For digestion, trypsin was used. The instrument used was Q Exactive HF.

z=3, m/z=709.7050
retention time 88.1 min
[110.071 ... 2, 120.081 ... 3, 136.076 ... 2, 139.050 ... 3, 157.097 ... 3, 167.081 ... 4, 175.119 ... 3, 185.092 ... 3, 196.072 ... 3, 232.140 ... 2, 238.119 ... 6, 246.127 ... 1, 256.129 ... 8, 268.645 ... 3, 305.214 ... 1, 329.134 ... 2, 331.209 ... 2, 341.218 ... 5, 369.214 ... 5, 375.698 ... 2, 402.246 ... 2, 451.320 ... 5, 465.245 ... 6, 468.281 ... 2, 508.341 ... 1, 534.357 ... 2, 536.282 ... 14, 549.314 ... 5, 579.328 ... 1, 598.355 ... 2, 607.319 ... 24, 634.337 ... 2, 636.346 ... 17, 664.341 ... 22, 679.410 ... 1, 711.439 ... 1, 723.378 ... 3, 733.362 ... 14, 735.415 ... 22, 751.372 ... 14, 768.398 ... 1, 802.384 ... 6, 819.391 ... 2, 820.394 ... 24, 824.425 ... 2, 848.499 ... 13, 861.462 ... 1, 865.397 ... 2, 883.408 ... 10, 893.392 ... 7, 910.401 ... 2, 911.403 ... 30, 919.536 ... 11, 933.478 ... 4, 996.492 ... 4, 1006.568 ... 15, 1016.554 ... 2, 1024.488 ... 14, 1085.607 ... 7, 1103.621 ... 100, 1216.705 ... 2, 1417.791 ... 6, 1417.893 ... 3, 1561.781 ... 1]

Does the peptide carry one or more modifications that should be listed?
Yes, the peptide carries a TMTpro tag on the N-terminus, carbamidomethylation on C1 and carbamidomethylation on C6.

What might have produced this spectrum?
- (+304.21)-C(+57.02)AAGSC(+57.02)IPSAIVSFAVGR: high, 99%

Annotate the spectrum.
175.12 = y(1) | 232.14 = y(2) | 331.21 = y(3) | 402.25 = y(4) | 549.31 = y(5) | 636.35 = y(6) | 735.42 = y(7) | 848.50 = y(8) | 919.54 = y(9) | 1006.57 = y(10) | 1103.62 = y(11) | 1216.71 = y(12) | 465.25 = b(1) | 536.28 = b(2) | 607.32 = b(3) | 664.34 = b(4) | 751.37 = b(5) | 911.40 = b(6) | 1024.49 = b(7) | 1085.61 = y(11)-H2O | 723.38 = y(14)-H2O^2+ | 733.36 = b(5)-H2O | 893.39 = b(6)-H2O | 579.33 = a(3) | 883.41 = a(6) | 996.49 = a(7) | 157.10 = internal VG | 167.08 = internal PS-H2O | 185.09 = internal PS | 238.12 = internal PSA-H2O | 256.13 = internal PSA | 369.21 = internal IPSA | 468.28 = internal PSAIV | 120.08 = immonium F | 305.21 = intact tag